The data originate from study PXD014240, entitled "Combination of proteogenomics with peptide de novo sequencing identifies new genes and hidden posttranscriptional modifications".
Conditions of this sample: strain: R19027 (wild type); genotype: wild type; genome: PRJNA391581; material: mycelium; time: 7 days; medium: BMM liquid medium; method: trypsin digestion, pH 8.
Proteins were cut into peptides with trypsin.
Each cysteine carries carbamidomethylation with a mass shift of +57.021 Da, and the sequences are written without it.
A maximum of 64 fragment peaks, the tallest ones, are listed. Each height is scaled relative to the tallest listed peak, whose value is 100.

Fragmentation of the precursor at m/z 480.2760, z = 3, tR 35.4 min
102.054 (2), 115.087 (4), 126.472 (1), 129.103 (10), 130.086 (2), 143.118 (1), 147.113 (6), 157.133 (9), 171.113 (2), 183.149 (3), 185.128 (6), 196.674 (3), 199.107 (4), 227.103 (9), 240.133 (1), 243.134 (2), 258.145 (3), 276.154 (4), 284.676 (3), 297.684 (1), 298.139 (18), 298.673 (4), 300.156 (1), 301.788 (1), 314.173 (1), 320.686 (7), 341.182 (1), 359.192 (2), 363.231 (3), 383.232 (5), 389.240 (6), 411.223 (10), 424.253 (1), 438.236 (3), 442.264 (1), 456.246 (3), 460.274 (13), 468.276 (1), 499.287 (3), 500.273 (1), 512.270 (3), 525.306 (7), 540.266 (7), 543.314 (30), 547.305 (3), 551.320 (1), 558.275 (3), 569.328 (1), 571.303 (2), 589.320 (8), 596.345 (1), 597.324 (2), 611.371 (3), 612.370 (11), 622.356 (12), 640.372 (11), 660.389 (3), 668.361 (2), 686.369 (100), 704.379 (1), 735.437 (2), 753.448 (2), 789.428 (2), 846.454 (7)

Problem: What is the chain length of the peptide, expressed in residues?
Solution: The peptide has 13 residues.

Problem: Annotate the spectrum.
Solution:
147.113: y1 +K
276.154: y2 +E
389.240: y3 +L
460.274: y4 +A
589.320: y5 +E
686.369: y6 +P
499.287: y9^2 +TPI
185.128: b2 +AL
442.264: b4 +KE
543.314: b5 +T
640.372: b6 +P
320.686: b6^2
753.448: b7 +I
129.103: y1-H2O
130.086: y1-NH3
258.145: y2-H2O
571.303: y5-H2O
668.361: y6-H2O
424.253: b4-H2O
525.306: b5-H2O
622.356: b6-H2O
735.437: b7-H2O
157.133: a2
612.370: a6
171.113: internal-TP-CO
199.107: internal-TP
227.103: internal-PE
243.134: internal-LE
298.139: internal-PEA
314.173: internal-EAL
341.182: internal-KET-H2O
359.192: internal-KET
411.223: internal-IPEA
456.246: internal-KETP
540.266: internal-PEALE
102.054: immonium E

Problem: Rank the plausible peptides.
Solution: ALKETPIPEALEK [high]

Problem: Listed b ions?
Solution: b2, b4, b5, b6 and b7.